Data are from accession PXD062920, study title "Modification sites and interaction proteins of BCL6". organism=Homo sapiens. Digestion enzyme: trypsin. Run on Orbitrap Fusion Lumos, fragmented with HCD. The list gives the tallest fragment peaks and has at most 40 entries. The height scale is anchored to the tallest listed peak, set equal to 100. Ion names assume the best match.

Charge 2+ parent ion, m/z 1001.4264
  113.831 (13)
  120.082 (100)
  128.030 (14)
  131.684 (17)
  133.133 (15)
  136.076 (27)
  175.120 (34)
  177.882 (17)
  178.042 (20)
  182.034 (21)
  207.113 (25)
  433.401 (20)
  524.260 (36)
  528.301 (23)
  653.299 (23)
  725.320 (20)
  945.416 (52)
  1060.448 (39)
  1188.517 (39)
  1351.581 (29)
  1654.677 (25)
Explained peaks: 175.12 [y1 +R], 524.26 [y3 +YW], 653.30 [y4 +E], 945.42 [y6 +YE], 1060.45 [y7 +D], 1188.52 [y8 +Q], 1351.58 [y9 +Y], 1654.68 [y12 +SDT], 120.08 [imm. F], 136.08 [imm. Y]
Top candidate: LSFSDTYQDYEEYWR, very strong
Formula: C92H120N20O31
Monoisotopic mass: 2000.8428 Da
Share of listed intensity explained: 66%
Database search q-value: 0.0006
Source protein: Probable ATP-dependent RNA helicase DDX20 (DDX20, Q9UHI6)
Residues: 764-778
Order taken from the database: L1-F3, S4-T6, Y10-E11, Y13-W14